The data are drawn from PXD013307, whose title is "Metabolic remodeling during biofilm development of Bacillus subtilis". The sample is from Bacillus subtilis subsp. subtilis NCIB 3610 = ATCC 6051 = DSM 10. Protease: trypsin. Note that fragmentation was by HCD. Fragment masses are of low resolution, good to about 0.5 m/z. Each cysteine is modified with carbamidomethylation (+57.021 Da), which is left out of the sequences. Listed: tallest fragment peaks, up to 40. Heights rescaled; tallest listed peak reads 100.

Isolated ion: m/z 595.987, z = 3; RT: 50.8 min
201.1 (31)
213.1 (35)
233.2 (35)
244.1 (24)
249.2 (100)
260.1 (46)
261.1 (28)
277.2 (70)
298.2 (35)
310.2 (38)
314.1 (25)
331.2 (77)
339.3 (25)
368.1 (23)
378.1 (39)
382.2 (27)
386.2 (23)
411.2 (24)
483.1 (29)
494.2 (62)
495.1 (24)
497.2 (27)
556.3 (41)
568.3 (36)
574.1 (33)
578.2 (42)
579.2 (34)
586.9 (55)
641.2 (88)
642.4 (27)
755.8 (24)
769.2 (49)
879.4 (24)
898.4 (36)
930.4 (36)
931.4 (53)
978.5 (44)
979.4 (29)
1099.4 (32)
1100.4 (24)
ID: LYTPVLSNEQFYALK
Est. probability: 99%
Modified residues: none; Chemical formula: C85H128N18O24; Intensity explained: 49%; Protein match: Glutamate synthase [NADPH] large chain (gltA, P39812); Organism: Bacillus subtilis; Neutral mass: 1784.939 Da; Order taken from the database: L1-Y2, P4-V5, S7-N8, L14-K15
Fragment assignments: y(2) 260.1; y(3) 331.2; y(4) 494.2; y(5) 641.2; y(6) 769.2; y(7) 898.4; y(9) 1099.4; y(13)++ 755.8; b(2) 277.2; b(3) 378.1; b(5) 574.1; y(3)-NH3 314.1; a(2) 249.2; y(4) M+1 495.1; y(5) M+1 642.4; y(9) M+1 1100.4